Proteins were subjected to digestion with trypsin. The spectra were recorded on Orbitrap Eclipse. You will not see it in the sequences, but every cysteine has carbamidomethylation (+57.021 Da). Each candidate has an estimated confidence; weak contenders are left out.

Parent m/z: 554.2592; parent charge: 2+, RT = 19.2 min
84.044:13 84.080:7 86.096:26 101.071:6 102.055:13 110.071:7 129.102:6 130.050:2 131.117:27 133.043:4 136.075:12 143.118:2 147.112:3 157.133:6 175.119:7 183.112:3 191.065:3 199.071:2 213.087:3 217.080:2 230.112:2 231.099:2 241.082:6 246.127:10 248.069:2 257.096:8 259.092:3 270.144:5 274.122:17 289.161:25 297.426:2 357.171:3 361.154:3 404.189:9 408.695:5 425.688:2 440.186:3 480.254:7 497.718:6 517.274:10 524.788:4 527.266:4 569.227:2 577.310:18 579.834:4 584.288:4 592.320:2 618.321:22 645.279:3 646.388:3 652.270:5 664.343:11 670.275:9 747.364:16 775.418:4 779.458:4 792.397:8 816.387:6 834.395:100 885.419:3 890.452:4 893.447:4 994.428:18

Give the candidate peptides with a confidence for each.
{"LCSETIDGGR": "99%"}

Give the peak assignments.
E-H2O immonium (84.04), L/I immonium (86.10), E immonium (102.06), C(cam) immonium (133.04), y1 (175.12), int(SE-H2O) (199.07), int(ET-H2O) (213.09), int(SE) (217.08), int(ET) (231.10), a2 (246.13), int(CS) (248.07), b2 (274.12), y3 (289.16), b3 (361.15), y4 (404.19), y8-H2O²⁺ (408.70), y9²⁺ (497.72), y5 (517.27), y6 (618.32), y7 (747.36), y8-H2O (816.39), y8 (834.40), y9 (994.43)

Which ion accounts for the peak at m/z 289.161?
m/z 289.161 corresponds to y3, i.e. the last 3 residues (GGR), charge 1+.

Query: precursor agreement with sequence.
The deviation from the calculated m/z of 554.2586 is +1.1 ppm.

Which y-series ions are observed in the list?
y1, y3, y4, y5, y6, y7, y8 and y9.